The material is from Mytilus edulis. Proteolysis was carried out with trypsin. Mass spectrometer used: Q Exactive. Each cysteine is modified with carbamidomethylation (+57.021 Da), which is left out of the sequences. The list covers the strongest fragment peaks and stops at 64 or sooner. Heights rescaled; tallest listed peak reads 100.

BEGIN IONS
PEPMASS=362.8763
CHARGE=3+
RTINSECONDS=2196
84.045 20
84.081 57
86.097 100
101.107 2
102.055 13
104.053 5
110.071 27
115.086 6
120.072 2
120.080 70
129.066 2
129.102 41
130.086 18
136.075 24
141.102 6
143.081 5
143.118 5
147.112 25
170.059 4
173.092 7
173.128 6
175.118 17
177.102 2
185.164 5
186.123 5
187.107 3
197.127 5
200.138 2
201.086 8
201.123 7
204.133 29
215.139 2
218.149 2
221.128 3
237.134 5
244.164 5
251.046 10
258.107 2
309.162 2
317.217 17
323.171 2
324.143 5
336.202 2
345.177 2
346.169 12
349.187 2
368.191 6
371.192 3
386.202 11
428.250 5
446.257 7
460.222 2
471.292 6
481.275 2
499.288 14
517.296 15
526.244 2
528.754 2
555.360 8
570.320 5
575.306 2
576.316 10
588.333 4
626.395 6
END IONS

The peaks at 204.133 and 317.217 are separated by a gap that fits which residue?
The observed gap, 113.084, agrees with the residue mass of leucine or isoleucine (L/I), 113.084.

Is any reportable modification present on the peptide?
No reportable modification.

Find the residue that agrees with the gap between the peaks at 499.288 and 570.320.
It works out to 71.032, which fits alanine (A) (residue mass 71.037).

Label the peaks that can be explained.
y1 147.112, y2 204.133, y3 317.217, y4 446.257, y5 517.296, y6 588.333, b2 200.138, b4 386.202, b5 499.288, b6 570.320, y1-18 129.102, y1-17 130.086, y2-18 186.123, y2-17 187.107, y4-18 428.250, b3-18^2 120.080, b4-18 368.191, b5-18 481.275, a1 101.107, a5 471.292, internal AA-28 115.086, internal AG 129.066, internal AA 143.081, internal AE-28 173.092, internal AE 201.086, internal AGE 258.107, internal AGEL 371.192, Imm-E-18 84.045, Imm-K-17 84.081, Imm-L/I 86.097, Imm-E 102.055

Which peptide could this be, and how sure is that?
- KAGELAAELGK, probability 99%

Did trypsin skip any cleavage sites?
The count is 1, after K1.

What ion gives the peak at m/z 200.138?
The signal at m/z 200.138 corresponds to b2, namely the first 2 residues (KA), charge 1+.

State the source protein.
MYO16 (MEDL_20256, A0A8S3RGF5), residues 1704 to 1714 (not unique: other genes encoding it, 1).

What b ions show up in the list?
b2, b4, b5 and b6.